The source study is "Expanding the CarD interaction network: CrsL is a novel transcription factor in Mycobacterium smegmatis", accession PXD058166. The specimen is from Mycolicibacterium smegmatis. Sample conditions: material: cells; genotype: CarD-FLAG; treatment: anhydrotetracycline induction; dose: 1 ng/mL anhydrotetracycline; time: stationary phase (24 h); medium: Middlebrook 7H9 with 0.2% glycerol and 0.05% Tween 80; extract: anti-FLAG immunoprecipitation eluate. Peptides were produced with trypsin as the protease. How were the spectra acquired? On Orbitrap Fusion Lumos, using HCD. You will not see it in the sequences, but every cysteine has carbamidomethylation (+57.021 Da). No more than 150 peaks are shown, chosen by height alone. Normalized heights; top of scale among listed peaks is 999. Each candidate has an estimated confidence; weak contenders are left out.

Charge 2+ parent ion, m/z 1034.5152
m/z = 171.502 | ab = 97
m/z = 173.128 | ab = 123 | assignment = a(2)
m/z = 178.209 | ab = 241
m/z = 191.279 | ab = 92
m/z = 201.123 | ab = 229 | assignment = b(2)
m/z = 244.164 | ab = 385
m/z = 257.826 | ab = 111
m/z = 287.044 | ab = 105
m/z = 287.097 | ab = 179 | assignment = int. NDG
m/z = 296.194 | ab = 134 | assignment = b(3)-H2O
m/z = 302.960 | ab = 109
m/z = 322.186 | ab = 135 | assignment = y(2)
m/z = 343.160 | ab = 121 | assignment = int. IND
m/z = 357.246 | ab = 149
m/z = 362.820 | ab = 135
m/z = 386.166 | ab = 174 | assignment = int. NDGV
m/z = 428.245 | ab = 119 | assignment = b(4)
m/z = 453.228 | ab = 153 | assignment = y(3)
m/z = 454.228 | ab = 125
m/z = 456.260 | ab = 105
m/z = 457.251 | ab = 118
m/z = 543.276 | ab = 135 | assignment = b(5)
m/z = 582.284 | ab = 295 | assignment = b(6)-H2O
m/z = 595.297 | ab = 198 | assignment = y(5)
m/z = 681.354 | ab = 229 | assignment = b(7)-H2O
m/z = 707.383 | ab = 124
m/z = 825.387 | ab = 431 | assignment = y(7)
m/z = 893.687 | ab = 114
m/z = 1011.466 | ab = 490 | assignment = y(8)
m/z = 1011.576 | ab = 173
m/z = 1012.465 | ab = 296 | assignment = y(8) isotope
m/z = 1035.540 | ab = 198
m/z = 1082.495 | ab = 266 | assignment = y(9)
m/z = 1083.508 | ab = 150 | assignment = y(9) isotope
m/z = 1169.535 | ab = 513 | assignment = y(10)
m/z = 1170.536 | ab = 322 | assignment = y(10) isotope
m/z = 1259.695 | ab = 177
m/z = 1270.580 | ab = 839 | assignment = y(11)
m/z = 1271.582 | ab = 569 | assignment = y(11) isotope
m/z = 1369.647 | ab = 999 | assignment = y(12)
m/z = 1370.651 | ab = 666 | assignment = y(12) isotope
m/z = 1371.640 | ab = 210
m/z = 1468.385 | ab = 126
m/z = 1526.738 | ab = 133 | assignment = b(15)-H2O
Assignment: VTINDGVVTSAWTEAAMFR [confident]
Elemental formula: C91H142N24O29S
Calculated monoisotopic mass: 2067.0095 Da
Precursor mass error: +3.1 ppm
Matched intensity: 73%
Bonds covered: 12 of 18
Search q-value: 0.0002
Measured neutral mass: 2067.016 Da
Order not shown by the fragments: V1-T2, I3-N4, G6-V7, T13-E14, F18-R19